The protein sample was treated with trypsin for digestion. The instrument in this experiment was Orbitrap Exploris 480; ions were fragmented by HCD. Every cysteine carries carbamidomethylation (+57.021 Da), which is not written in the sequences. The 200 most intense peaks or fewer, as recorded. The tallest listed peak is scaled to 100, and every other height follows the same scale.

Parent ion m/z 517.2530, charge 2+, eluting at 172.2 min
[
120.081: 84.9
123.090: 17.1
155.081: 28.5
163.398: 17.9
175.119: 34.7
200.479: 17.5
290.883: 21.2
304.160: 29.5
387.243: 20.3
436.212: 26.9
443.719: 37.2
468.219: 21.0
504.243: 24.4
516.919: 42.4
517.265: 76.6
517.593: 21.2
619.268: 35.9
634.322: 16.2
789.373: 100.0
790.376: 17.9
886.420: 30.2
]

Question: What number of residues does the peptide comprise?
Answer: Peptide length = 9 residues.

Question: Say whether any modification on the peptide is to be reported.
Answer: No.

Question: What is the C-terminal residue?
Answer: R, that is, arginine.

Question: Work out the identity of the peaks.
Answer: 175.119: y1, 304.160: y2, 504.243: y4, 619.268: y5, 789.373: y7, 886.420: y8, 443.719: y8^2, 155.081: internal PG, 120.081: imm F, 790.376: y7+i

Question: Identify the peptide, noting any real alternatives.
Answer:
* FPGIDAEER	secure